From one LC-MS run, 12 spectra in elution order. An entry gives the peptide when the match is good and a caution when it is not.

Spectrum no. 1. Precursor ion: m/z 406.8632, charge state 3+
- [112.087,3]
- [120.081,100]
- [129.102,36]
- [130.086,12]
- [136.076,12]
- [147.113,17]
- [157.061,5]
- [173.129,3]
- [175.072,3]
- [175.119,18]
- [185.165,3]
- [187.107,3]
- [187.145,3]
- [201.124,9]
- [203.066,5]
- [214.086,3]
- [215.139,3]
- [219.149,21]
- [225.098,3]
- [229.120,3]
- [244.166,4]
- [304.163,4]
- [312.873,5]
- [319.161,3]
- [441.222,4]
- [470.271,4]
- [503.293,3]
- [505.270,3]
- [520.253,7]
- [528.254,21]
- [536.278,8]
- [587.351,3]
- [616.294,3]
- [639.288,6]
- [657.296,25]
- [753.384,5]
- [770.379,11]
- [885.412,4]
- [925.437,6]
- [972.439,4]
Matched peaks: imm(R-NH3) (112.09), imm(F) (120.08), y1+ (175.12), VS internal (187.11), D[+14.0157]V-CO internal (201.12), a2+ (219.15), SH internal (225.10), D[+14.0157]V internal (229.12), y2+ (304.16), y3+ (441.22), y4+ (528.25), y5-H2O+ (639.29), y5+ (657.30), y7+ (885.41), y8+ (972.44)
Assignment: FVSD[+14.0157]VESHER (more likely than not)

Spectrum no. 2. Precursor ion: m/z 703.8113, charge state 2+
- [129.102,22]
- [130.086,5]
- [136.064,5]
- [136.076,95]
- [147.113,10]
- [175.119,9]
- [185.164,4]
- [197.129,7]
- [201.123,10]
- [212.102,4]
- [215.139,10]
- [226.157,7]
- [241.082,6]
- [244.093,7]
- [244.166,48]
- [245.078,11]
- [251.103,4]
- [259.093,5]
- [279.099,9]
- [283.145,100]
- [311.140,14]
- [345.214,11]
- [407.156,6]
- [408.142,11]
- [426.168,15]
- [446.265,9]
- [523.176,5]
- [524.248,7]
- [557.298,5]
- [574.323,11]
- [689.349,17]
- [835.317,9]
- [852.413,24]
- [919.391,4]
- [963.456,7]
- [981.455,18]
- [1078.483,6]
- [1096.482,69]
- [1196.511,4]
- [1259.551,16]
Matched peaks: y1-H2O+ (129.10), y1-NH3+ (130.09), imm(Y) (136.08), y1+ (147.11), y2-H2O+ (226.16), N[+0.9840]Q internal (244.09), y2+ (244.17), DE internal (245.08), YD-CO internal (251.10), YD internal (279.10), a2+ (283.15), b2+ (311.14), y3+ (345.21), YN[+0.9840]Q internal (407.16), YDE internal (408.14), b3+ (426.17), y4+ (446.27), y5-NH3+ (557.30), y5+ (574.32), y6+ (689.35), y7+ (852.41), y8+ (981.46), y9-H2O+ (1078.48), y9+ (1096.48), y10+ (1259.55)
Assignment: FYDEYN[+0.9840]QTTPK (almost certain)
Chemical formula: C64H87N13O23 | Calculated monoisotopic mass: 1405.6038 Da | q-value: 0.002

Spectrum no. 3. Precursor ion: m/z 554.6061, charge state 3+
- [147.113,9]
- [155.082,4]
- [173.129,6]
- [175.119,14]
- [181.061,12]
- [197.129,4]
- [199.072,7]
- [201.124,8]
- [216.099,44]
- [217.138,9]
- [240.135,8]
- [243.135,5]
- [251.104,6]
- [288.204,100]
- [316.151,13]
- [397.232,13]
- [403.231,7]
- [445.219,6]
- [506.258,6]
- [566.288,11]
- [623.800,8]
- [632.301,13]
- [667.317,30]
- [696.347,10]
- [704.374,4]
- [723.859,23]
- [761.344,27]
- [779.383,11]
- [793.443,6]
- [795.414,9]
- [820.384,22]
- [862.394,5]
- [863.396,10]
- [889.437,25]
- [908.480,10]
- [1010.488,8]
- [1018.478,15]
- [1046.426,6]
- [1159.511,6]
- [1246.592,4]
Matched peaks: none
Assignment: none found

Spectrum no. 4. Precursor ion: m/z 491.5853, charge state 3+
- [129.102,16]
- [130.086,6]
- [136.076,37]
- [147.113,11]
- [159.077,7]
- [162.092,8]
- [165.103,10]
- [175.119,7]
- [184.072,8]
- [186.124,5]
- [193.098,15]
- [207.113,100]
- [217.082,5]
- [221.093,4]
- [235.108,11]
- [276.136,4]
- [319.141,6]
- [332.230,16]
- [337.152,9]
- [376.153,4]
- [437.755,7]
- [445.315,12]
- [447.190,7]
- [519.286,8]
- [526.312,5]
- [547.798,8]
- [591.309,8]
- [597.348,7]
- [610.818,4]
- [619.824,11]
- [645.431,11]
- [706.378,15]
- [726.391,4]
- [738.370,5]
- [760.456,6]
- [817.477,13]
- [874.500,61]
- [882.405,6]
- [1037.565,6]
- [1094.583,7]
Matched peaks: y1-H2O+ (129.10), y1-NH3+ (130.09), imm(Y) (136.08), y1+ (147.11), GK internal (186.12), GY-CO internal (193.10), a2+ (207.11), GY internal (221.09), b2+ (235.11), y3+ (332.23), y9++ (437.76), y4+ (445.32), y10++ (519.29), y11++ (547.80), y12++ (591.31), y13-H2O++ (610.82), y13++ (619.82), y6+ (645.43), y7+ (760.46), y8+ (817.48), y9+ (874.50), y10+ (1037.57), y11+ (1094.58)
Assignment: SFGSGYGGN[+0.9840]SLLGKK (almost certain)
Chemical formula: C65H101N17O22 | Calculated monoisotopic mass: 1471.7307 Da | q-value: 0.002

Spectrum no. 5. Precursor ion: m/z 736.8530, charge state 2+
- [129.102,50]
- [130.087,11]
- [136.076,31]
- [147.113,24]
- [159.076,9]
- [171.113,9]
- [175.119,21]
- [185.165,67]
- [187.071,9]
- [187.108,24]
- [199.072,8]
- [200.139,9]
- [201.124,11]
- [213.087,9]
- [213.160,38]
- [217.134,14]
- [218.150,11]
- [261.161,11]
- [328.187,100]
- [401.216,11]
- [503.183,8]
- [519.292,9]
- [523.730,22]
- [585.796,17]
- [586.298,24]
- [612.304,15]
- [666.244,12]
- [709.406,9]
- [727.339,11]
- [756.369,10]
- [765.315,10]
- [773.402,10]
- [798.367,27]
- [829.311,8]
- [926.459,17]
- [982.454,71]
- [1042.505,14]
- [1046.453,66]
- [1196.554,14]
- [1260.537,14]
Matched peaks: none
Assignment: no reliable match

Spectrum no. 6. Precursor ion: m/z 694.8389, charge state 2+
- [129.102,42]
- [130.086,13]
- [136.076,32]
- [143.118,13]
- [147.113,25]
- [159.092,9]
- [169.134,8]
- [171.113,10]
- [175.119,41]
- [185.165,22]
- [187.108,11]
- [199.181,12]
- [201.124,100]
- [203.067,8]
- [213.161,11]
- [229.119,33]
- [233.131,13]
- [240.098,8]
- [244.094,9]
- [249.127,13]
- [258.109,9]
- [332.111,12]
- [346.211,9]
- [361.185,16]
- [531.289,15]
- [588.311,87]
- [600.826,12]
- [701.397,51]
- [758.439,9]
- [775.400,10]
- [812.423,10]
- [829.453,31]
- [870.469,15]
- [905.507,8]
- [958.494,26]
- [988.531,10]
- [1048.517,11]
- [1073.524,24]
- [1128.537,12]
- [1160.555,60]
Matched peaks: LG-CO internal (143.12), LG internal (171.11), y1+ (175.12), a2+ (201.12), SD internal (203.07), b2+ (229.12), EQ-H2O internal (240.10), EQ internal (258.11), SDE internal (332.11), y3+ (361.19), y5+ (531.29), y6+ (588.31), y7+ (701.40), y8-NH3+ (812.42), y8+ (829.45), y9+ (958.49), y10+ (1073.52), y11+ (1160.56)
Assignment: N[+0.9840]ISDEQLGGIADR (highly likely)
Chemical formula: C56H93N17O24 | Calculated monoisotopic mass: 1387.6579 Da | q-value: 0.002

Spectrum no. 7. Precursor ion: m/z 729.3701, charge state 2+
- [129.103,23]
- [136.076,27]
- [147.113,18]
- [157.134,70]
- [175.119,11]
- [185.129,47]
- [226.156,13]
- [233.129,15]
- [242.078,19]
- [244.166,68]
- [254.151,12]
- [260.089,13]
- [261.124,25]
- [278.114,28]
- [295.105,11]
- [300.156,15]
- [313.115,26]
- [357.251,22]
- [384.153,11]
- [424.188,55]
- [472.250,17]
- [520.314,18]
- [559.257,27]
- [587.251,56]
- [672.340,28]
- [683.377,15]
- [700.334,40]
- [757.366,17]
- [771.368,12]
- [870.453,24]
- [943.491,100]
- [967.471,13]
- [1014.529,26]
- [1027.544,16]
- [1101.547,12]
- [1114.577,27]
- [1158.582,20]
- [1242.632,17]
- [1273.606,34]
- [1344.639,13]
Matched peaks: y1-H2O+ (129.10), imm(Y) (136.08), y1+ (147.11), a2+ (157.13), b2+ (185.13), y2-H2O+ (226.16), PY-CO internal (233.13), N[+0.9840]GS-H2O internal (242.08), y2+ (244.17), N[+0.9840]GS internal (260.09), PY internal (261.12), b3+ (300.16), y3+ (357.25), PYY internal (424.19), y7++ (472.25), y4+ (520.31), PYYY internal (587.25), y5+ (683.38), PYYYL internal (700.33), y7+ (943.49), y8+ (1014.53), y9+ (1101.55), y10+ (1158.58), y11+ (1273.61), y12+ (1344.64)
Assignment: LAN[+0.9840]GSAPYYYLPK (almost certain)
Chemical formula: C70H100N14O20 | Calculated monoisotopic mass: 1456.7238 Da | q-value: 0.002

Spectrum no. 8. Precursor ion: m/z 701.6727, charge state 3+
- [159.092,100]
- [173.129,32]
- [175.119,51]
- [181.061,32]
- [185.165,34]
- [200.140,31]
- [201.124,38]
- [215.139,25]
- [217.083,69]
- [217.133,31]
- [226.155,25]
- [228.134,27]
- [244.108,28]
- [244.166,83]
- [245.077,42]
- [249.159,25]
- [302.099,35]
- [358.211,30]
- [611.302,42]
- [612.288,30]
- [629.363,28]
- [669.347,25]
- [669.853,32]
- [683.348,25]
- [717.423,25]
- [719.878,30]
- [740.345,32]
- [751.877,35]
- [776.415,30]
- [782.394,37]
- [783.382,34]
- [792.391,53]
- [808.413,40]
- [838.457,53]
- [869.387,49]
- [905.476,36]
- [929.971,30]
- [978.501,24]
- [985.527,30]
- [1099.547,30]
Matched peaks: imm(W) (159.09), a2+ (217.08), y2-H2O+ (226.16), y2+ (244.17), b2+ (245.08), b3+ (302.10), y3+ (358.21), y6+ (629.36), y14++ (808.41), y16++ (929.97)
Assignment: DEGWFAE[+14.0157]HMLIMGLTNPK (less likely)

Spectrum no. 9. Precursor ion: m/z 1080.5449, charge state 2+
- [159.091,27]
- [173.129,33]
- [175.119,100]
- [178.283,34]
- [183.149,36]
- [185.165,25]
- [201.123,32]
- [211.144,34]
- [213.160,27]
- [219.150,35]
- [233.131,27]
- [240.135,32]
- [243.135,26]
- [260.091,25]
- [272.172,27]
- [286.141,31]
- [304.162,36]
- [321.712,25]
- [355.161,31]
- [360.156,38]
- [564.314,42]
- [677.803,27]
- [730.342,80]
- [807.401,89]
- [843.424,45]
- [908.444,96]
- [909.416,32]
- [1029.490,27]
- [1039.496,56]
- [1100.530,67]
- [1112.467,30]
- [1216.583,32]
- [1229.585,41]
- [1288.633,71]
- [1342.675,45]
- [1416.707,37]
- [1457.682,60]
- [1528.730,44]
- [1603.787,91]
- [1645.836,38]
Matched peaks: imm(W) (159.09), y1+ (175.12), a2+ (219.15), y2+ (304.16), y6+ (730.34), y7+ (843.42), y8+ (1029.49), y9+ (1100.53), y10+ (1229.59), y11+ (1342.68), y12+ (1457.68), y13+ (1528.73)
Assignment: VFQGSLADIEAWLPEAEER (highly likely)
Chemical formula: C97H146N24O32 | Calculated monoisotopic mass: 2159.0535 Da | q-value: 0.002

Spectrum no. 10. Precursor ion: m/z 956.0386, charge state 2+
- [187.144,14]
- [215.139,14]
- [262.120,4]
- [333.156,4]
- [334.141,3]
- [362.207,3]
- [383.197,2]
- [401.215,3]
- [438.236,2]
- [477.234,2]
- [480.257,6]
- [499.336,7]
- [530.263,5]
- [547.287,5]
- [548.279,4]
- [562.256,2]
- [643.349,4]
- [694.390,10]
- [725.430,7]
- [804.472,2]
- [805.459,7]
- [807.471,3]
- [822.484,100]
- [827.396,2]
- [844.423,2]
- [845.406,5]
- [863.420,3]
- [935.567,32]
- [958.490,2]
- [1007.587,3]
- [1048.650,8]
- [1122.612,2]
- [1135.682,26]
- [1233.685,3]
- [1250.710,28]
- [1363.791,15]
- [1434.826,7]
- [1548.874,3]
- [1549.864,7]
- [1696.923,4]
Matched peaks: a2+ (187.14), b2+ (215.14), FN[+0.9840]A internal (334.14), b3+ (362.21), b4+ (477.23), PPER internal (480.26), y4+ (499.34), b5-H2O+ (530.26), b6-H2O+ (643.35), y6+ (725.43), y7-H2O+ (804.47), y7-NH3+ (805.46), y7+ (822.48), b8-H2O+ (845.41), b8+ (863.42), y8+ (935.57), b9-H2O+ (958.49), y9+ (1048.65), y10+ (1135.68), y11-NH3+ (1233.69), y11+ (1250.71), y12+ (1363.79), y13+ (1434.83), y14+ (1549.86), y15+ (1696.92)
Assignment: TLFN[+0.9840]ALDSILPPERPVK (almost certain)
Chemical formula: C88H143N21O26 | Calculated monoisotopic mass: 1910.0513 Da | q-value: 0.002

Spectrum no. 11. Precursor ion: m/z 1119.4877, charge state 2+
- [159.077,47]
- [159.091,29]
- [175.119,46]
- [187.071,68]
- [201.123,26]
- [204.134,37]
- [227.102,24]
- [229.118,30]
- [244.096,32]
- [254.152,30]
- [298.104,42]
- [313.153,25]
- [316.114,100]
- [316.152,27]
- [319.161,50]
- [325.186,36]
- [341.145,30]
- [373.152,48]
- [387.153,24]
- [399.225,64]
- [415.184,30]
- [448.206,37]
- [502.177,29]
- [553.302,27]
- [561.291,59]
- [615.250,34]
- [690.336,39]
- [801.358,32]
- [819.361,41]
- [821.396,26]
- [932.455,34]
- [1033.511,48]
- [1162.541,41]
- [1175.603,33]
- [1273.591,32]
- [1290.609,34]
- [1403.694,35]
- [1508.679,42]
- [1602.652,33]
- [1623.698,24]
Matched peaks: a2+ (159.08), b2+ (187.07), DL-CO internal (201.12), y2+ (204.13), DL internal (229.12), b3-H2O+ (298.10), b3+ (316.11), LDS internal (316.15), y3+ (319.16), b4+ (387.15), ADLD internal (415.18), y4+ (448.21), b5+ (502.18), y5+ (561.29), y6+ (690.34), y7-H2O+ (801.36), y7+ (819.36), y8+ (932.46), y9+ (1033.51), y10+ (1162.54), y11-NH3+ (1273.59), y11+ (1290.61), y13+ (1508.68), y14+ (1623.70)
Assignment: N[+0.9840]AEADLDSMQETIEELEDGK (almost certain)
Chemical formula: C90H144N22O42S | Calculated monoisotopic mass: 2236.9529 Da | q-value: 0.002

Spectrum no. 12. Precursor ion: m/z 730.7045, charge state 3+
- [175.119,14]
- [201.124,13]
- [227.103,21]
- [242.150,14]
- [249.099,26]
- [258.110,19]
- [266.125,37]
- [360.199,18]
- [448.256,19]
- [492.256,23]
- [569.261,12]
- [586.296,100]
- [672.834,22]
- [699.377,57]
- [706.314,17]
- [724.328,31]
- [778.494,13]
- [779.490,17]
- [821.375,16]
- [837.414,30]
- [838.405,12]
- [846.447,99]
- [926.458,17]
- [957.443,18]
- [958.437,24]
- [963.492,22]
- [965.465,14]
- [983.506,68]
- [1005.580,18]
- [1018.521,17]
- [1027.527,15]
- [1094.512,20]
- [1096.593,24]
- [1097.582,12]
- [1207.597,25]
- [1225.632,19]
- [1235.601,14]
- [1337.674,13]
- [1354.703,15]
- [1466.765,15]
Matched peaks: y1+ (175.12), TV internal (201.12), PE internal (227.10), IQ internal (242.15), b2-NH3+ (249.10), QQ[+0.9840] internal (258.11), b2+ (266.13), y3+ (360.20), y8++ (492.26), y5+ (586.30), b11++ (672.83), y6+ (699.38), b6-H2O+ (706.31), b6+ (724.33), b7+ (837.41), y7+ (846.45), b8+ (965.47), y8+ (983.51), b9+ (1094.51), y9+ (1096.59), b10+ (1207.60), y10+ (1225.63), y12+ (1466.77)
Assignment: HQQ[+0.9840]ETVIQELHFLPEQGR (highly likely)
Chemical formula: C96H148N28O31 | Calculated monoisotopic mass: 2189.0865 Da | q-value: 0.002

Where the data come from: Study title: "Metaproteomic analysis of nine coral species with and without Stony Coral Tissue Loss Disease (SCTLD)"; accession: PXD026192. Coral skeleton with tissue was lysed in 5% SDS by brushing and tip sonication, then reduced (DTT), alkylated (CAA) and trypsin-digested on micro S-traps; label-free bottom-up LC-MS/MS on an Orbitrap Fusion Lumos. Recorded for this sample: organism: Pseudodiploria clivosa; material: coral nubbin (tissue with skeleton). Digest: trypsin. The instrument was Orbitrap Fusion Lumos.